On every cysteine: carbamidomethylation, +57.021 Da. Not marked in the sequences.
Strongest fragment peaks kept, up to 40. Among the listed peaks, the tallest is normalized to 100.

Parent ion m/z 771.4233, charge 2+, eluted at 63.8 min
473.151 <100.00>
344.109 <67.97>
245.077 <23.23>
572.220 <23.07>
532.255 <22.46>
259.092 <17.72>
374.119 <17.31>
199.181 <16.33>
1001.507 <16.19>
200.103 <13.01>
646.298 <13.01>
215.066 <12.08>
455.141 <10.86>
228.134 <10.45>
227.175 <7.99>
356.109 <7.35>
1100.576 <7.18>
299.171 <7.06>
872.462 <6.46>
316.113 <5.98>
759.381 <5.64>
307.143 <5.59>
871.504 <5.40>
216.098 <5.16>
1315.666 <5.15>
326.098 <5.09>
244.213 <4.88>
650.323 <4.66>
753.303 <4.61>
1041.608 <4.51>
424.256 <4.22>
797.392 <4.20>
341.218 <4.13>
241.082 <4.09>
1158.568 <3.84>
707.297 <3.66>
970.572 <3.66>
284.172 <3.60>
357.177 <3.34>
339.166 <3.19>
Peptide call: LINTVELINPQCK (near certain, 99%)
Modifications: only the fixed ones
Calculated mass: 1540.8283 Da
Precursor error: +2.4 ppm
Cleavages seen: 9 of 12
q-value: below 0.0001
From protein: methionine--tRNA ligase (EHI_079860, C4M2K7)
Protein positions: 174-186
Interpreted peaks: 199.181 a2; 227.175 b2; 307.143 y2; 341.218 b3; 424.256 b4-H2O; 532.255 y4; 646.298 y5; 759.381 y6; 872.462 y7; 1001.507 y8; 1100.576 y9; 1315.666 y11

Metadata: Species: Entamoeba histolytica HM-1:IMSS. Proteolytic enzyme: trypsin. The instrument in this experiment was Orbitrap Fusion Lumos.